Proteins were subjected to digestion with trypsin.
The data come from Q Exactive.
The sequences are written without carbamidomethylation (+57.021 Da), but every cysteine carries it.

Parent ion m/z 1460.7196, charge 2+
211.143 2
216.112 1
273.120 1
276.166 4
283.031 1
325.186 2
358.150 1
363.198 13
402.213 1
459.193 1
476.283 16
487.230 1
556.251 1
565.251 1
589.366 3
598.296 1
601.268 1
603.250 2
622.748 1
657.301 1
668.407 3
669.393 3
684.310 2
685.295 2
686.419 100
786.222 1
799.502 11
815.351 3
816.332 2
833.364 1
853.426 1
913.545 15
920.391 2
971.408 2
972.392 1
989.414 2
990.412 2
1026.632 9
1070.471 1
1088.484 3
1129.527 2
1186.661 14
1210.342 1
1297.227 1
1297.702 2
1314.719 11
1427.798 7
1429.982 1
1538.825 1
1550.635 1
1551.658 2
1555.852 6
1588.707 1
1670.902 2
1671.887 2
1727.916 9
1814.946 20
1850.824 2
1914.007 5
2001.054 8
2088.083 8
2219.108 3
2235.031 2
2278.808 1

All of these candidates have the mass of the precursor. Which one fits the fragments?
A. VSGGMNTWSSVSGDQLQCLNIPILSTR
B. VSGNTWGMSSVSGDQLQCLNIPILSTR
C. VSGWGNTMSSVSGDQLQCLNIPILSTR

C - VSGWGNTMSSVSGDQLQCLNIPILSTR.

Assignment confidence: high
Peak labels:
y6	686.419
y16	1814.946
y4	476.283
y8	913.545
y10	1186.661
y3	363.198
y7	799.502
y11	1314.719
y15	1727.916
y9	1026.632
y18	2001.054
y19	2088.083
y12	1427.798
y13	1555.852
y17	1914.007
y2	276.166
y6-NH3	669.393
y20	2219.108
b8-H2O	815.351
y5	589.366
b11-H2O	1088.484
y6-H2O	668.407
b8-NH3	816.332
b10-H2O isotope	990.412
b7-H2O	684.310
b10-H2O	989.414
int. NIP	325.186
b7-NH3	685.295
y14	1670.902
b9	920.391
b21	2235.031
y11-NH3	1297.702
int. IP	211.143
b8	833.364
y13-NH3	1538.825
b16-H2O	1588.707
int. GNT	273.120
b5	487.230
int. WGN	358.150
b6	601.268